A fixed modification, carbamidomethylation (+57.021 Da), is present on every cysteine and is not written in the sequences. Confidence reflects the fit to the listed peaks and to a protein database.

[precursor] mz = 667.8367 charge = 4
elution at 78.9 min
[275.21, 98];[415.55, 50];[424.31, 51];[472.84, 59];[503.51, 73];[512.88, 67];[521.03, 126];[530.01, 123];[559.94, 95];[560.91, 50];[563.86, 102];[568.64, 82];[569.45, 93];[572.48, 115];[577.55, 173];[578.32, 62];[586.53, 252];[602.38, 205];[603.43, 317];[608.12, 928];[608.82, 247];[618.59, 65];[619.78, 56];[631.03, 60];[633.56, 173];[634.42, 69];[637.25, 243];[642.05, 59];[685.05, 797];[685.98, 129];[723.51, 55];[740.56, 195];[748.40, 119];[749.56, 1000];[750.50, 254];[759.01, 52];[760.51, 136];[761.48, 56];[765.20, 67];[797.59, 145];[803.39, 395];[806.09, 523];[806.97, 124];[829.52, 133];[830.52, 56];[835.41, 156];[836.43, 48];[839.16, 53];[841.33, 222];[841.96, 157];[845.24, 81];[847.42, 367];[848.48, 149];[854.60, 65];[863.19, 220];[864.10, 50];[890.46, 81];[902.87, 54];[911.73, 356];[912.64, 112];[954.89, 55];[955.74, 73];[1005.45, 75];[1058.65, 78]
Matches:
* FNDRLNSPNLEYSLDAASASLDKK | 99%
Mods: none
Theoretical neutral mass: 2667.3140 Da
Explained intensity: 65%
Cleavages seen: 13 of 23
Source protein: Protein p97 cilium adhesin (P97, Q601L9)
Location: 395-418
Neutral mass: 2667.318 Da
Order not shown by the fragments: F1-N2, D3-N6, S18-D22
Interpreted peaks: 275.21 (y2); 748.40 (y7); 890.46 (y9); 1005.45 (y10); 559.94 (y11++); 603.43 (y12++); 685.05 (y13++); 749.56 (y14++); 806.09 (y15++); 863.19 (y16++); 911.73 (y17++); 608.12 (y17+++); 954.89 (y18++); 637.25 (y18+++); 803.39 (y22+++); 760.51 (b6); 847.42 (b7); 424.31 (b7++); 472.84 (b8++); 1058.65 (b9); 530.01 (b9++); 586.53 (b10++); 740.56 (y14-H2O++); 829.52 (b7-H2O); 761.48 (b6 iso1); 830.52 (b7-H2O iso1); 848.48 (b7 iso1)

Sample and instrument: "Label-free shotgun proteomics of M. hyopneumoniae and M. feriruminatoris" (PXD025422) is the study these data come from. Species listed for the study: Mesomycoplasma hyopneumoniae 232 and Mycoplasma feriruminatoris. Sample conditions: strain: 232; material: cells; medium: Hayflick medium without glucose with 0.5% sodium pyruvate; time: 48 h growth. Digest: trypsin. Run on LTQ Orbitrap Velos, fragmented with CID. Expect fragment mass errors of up to 0.5 m/z.